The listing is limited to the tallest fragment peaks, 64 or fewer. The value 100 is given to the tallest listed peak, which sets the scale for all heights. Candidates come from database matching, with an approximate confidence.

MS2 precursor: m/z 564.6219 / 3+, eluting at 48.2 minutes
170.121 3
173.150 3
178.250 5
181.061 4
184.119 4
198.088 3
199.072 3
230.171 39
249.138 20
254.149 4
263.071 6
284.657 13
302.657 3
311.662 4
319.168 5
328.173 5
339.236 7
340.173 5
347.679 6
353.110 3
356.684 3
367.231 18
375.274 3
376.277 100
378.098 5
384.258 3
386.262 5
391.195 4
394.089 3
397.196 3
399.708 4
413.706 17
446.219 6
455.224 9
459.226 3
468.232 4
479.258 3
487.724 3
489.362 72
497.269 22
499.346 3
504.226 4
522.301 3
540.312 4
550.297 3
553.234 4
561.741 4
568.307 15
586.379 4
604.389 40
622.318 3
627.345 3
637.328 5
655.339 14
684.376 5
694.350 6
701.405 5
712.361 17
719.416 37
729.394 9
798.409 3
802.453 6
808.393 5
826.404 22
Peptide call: no confident match

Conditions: Sample source (organism): Desulfitobacterium hafniense DCB-2. The enzyme used for digestion was trypsin. Acquisition: HCD on Orbitrap Fusion Lumos.